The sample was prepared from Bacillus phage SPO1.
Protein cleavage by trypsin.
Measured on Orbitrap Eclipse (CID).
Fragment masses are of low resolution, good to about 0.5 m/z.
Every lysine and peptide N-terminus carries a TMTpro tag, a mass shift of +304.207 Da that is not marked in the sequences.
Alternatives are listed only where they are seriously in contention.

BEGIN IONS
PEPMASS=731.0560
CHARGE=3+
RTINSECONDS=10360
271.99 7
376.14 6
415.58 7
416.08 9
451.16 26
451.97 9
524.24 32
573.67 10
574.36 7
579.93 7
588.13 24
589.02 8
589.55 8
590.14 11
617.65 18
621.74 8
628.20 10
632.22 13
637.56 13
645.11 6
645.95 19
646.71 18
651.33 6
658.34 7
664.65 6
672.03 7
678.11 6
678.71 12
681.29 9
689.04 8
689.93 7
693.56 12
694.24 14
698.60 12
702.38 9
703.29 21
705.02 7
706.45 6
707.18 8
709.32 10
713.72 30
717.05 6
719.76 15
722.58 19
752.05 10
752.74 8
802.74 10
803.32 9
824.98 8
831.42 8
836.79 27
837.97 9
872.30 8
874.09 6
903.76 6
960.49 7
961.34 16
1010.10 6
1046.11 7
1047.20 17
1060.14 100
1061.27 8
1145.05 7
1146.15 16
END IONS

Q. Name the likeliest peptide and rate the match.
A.
1) IAVELADEPIFTSDNPR, firm, 99%

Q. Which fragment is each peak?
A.
- 271.99: y2
- 524.24: y9^2
- 573.67: b8^2
- 621.74: b9^2
- 645.95: y11^2
- 678.71: b10^2
- 681.29: y12^2
- 689.04: y6
- 752.05: b11^2
- 802.74: y14^2 or b12^2
- 960.49: b15^2

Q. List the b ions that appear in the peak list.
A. b8, b9, b10, b11 and b15.

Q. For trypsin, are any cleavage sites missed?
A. Missed sites: 0.